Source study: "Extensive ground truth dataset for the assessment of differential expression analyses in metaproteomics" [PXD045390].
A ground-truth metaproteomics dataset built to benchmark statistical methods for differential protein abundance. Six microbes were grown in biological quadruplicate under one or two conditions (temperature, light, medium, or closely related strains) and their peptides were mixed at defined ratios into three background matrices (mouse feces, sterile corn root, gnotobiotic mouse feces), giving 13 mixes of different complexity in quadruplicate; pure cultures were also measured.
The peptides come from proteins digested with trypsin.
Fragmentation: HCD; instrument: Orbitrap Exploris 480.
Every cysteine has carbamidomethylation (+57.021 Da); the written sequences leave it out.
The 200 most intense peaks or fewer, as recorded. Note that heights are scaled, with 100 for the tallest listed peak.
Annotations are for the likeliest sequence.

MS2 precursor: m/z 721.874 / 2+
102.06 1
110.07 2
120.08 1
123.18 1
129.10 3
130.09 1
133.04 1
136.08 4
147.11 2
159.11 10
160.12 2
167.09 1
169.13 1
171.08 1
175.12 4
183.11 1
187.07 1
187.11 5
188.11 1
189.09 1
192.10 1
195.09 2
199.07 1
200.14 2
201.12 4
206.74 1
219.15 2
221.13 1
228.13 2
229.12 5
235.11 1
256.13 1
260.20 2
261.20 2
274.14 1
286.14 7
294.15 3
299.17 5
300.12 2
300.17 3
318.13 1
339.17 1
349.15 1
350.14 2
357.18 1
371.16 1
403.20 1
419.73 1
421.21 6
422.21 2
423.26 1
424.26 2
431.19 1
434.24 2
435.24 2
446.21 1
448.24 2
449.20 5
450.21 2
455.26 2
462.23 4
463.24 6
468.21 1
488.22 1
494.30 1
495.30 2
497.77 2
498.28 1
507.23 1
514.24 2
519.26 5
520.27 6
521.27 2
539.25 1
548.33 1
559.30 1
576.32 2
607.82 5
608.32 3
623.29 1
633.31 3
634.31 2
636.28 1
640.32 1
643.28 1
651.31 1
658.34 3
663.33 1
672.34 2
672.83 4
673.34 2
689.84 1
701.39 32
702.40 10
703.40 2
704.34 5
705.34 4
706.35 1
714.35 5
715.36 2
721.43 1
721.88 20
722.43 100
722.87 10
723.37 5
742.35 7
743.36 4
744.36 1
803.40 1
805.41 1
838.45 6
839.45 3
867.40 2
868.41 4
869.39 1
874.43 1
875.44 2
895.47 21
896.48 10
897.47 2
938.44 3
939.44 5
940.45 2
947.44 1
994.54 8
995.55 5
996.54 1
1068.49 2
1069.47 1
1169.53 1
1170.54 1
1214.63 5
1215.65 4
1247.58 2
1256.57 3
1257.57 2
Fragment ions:
y1 +R: 175.12
y6: 701.39
y7 +H: 838.45
y7++: 419.73
y8 +G: 895.47
y8++: 448.24
y9 +V: 994.54
y9++: 497.77
y11 +GY: 1214.63
y11++: 607.82
y12++ +E: 672.34
b2 +VE: 229.12
b3 +G: 286.14
b4 +Y: 449.20
b7 +VGH: 742.35
y12-H2O++: 663.33
b4-H2O: 431.19
a2: 201.12
a4: 421.21
a7: 714.35
precursor++: 721.88
int(GH-CO): 167.09
int(EG): 187.07
int(GH): 195.09
int(HPSQ): 450.21
immonium E: 102.06
immonium H: 110.07
immonium Y: 136.08
a4 iso1: 422.21
y9++ iso1: 498.28
y11++ iso1: 608.32
y6 iso1: 702.40
y6 iso2: 703.40
a7 iso1: 715.36
b7 iso1: 743.36
b7 iso2: 744.36
y7 iso1: 839.45
y8 iso1: 896.48
y9 iso1: 995.55
Match: VEGYVGHPSQLTR
Est. probability: 99%
Next best: n/a
Mods: none; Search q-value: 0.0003; Order not shown by the fragments: P8-T12
Apparently also in the isolation window: SVSTEAYANPQM[+15.9949]K, 2+, precursor 721.33. Ions: y1 147.11, b2 187.11, b3 274.14, y4 519.26, y5 633.31, y6 704.34, y8 938.44